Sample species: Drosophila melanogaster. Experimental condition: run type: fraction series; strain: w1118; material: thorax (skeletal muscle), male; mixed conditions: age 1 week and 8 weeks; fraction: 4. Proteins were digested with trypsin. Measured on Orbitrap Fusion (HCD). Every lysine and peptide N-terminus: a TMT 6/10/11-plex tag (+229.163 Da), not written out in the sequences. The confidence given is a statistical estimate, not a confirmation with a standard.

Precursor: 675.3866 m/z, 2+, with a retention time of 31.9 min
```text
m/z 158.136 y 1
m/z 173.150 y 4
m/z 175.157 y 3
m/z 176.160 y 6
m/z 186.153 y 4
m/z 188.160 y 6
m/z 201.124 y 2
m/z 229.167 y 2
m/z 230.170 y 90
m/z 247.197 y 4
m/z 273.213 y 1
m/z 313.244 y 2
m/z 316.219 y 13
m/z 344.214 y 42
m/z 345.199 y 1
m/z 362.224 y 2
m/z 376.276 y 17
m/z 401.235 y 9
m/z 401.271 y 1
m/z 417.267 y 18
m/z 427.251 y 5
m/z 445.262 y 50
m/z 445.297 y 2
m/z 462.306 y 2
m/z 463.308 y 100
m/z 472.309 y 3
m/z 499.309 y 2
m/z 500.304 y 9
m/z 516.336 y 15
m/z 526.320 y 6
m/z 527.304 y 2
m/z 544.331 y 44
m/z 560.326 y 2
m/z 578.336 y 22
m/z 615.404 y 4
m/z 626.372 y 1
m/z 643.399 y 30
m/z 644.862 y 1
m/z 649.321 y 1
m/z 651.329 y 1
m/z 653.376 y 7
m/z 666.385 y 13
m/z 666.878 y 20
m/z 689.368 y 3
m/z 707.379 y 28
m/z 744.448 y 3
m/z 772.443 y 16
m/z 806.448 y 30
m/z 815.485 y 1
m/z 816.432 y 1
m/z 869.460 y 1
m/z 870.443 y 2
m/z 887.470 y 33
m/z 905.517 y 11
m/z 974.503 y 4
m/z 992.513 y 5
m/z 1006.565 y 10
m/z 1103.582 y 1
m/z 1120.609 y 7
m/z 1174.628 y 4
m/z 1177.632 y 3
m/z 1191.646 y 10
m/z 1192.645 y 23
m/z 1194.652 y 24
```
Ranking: {"NTVVEDSK": "high"}
PTMs: only the fixed ones
Error: -1.3 ppm
Share of listed intensity explained: 80%
Backbone bonds with an ion: 7 of 7
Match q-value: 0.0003
From protein: Isoform C of 14-3-3 protein zeta (14-3-3zeta, P29310-3)
Residues: 142-149
Species: Drosophila melanogaster
Precursor neutral mass: 1348.759 Da
Stretches of unproven order: none
Fragment assignments: 376.276 is y1 | 463.308 is y2 | 578.336 is y3 | 707.379 is y4 | 806.448 is y5 | 905.517 is y6 | 1006.565 is y7 | 344.214 is b1 | 445.262 is b2 | 544.331 is b3 | 643.399 is b4 | 772.443 is b5 | 887.470 is b6 | 974.503 is b7 | 445.297 is y2-H2O | 560.326 is y3-H2O | 689.368 is y4-H2O | 427.251 is b2-H2O | 526.320 is b3-H2O | 527.304 is b3-NH3 | 626.372 is b4-NH3 | 869.460 is b6-H2O | 870.443 is b6-NH3 | 316.219 is a1 | 417.267 is a2 | 516.336 is a3 | 615.404 is a4 | 744.448 is a5 | 666.385 is prec-H2O++ | 666.878 is prec-NH3++ | 201.124 is int. TV | 230.170 is cleaved tag